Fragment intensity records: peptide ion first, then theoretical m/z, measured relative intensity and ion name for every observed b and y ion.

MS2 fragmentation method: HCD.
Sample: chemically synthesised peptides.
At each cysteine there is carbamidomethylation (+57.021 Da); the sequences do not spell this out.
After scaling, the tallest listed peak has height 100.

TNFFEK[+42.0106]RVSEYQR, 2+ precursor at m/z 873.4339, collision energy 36
175.119 71 y1
216.098 100 b2
363.166 27 b3
466.241 38 y3
554.299 48 y8(2+)
595.283 7 y4
682.315 37 y5
692.354 5 y10(2+)
765.889 5 y11(2+)
781.384 37 y6
822.910 7 y12(2+)
937.485 4 y7
965.484 7 b7
1280.627 23 b10
1571.749 6 b12

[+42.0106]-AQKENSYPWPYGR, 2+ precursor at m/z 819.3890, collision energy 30
175.119 6 y1
232.140 13 y2
242.114 21 b2
370.208 4 b3
395.204 7 y3
492.257 75 y4
499.251 20 b4
570.267 1 y9(2+)
613.294 8 b5
622.291 6 b10(2+)
678.336 10 y5
698.836 12 y11(2+)
700.326 3 b6
732.333 4 b12(2+)
762.865 3 y12(2+)
775.389 100 y6
863.389 3 b7
938.452 24 y7
960.442 2 b8
1025.484 21 y8
1139.527 38 y9
1146.521 2 b9
1268.569 42 y10
1396.664 11 y11

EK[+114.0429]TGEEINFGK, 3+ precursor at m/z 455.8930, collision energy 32
147.113 14 y1
176.105 2 y3(2+)
204.134 60 y2
289.668 5 y5(2+)
351.203 66 y3
372.188 17 b2
465.246 100 y4
473.235 5 b3
530.257 6 b4
578.330 52 y5
659.299 12 b5
707.372 30 y6
788.342 18 b6

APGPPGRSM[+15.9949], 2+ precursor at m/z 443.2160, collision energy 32
166.053 2 y1
169.097 19 b2
226.119 8 b3
282.134 10 y5(2+)
323.171 2 b4
330.660 90 y6(2+)
359.171 3 y7(2+)
407.697 40 y8(2+)
466.208 9 y4
563.261 100 y5
660.313 29 y6
717.335 86 y7
814.388 5 y8

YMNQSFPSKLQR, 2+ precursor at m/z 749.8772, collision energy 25
175.119 12 y1
295.111 13 b2
303.178 6 y2
409.154 11 b3
416.262 11 y3
537.213 9 b4
544.357 2 y4
545.804 6 y9(2+)
602.825 73 y10(2+)
624.245 10 b5
631.389 5 y5
668.346 25 y11(2+)
728.441 100 y6
771.313 7 b6
875.510 33 y7
962.542 45 y8
1090.600 14 y9
1196.577 2 b10
1204.643 18 y10
1324.635 3 b11

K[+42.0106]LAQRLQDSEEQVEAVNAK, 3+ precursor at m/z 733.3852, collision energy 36
147.113 47 y1
218.150 42 y2
242.150 14 b4(2+)
284.197 47 b2
332.193 100 y3
355.234 15 b3
431.261 19 y4
440.772 12 b7(2+)
498.285 11 b8(2+)
502.298 82 y5
631.341 88 y6
730.409 58 y7
752.478 31 b6
880.536 33 b7
957.979 17 y17(2+)
987.511 16 y9
995.563 74 b8
1014.521 13 y18(2+)
1082.595 19 b9
1211.638 40 b10
1340.680 48 b11

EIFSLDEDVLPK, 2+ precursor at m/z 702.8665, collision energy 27
147.113 7 y1
243.134 71 b2
244.166 81 y2
357.250 23 y3
390.202 13 b3
456.318 9 y4
464.753 5 y8(2+)
477.234 9 b4
571.345 12 y5
581.803 22 y10(2+)
700.388 22 y6
815.415 100 y7
928.499 60 y8
949.415 4 b8
1015.531 94 y9
1048.483 4 b9
1162.599 94 y10

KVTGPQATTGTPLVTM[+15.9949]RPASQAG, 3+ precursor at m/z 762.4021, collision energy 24
147.076 25 y2
228.171 4 b2
275.135 9 y3
329.218 4 b3
362.167 11 y4
386.240 2 b4
467.724 9 y9(2+)
471.256 5 b10(2+)
517.258 11 y10(2+)
521.780 25 b11(2+)
530.257 25 y6
570.306 23 b12(2+)
611.351 5 b6
622.327 100 y12(2+)
626.848 30 b13(2+)
676.383 21 b14(2+)
682.388 7 b7
686.358 20 y7
726.906 9 b15(2+)
783.436 7 b8
800.424 2 b16(2+)
833.393 20 y8
878.475 32 b17(2+)
884.484 7 b9
934.441 64 y9
941.505 11 b10
962.520 16 b19(2+)
1006.036 12 b20(2+)
1033.510 29 y10
1042.553 62 b11
1070.065 25 b21(2+)
1146.594 4 y11
1243.646 18 y12
1252.690 11 b13
1351.758 4 b14

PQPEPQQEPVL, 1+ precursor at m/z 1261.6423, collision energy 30
226.119 63 b2
231.170 3 y2
323.171 2 b3
328.223 16 y3
452.214 49 b4
457.266 5 y4
549.267 3 b5
585.324 7 y5
677.325 14 b6
713.383 2 y6
805.384 16 b7
810.436 100 y7
934.427 52 b8
939.478 2 y8
1031.479 3 b9
1036.531 56 y9
1130.548 8 b10
1164.589 2 y10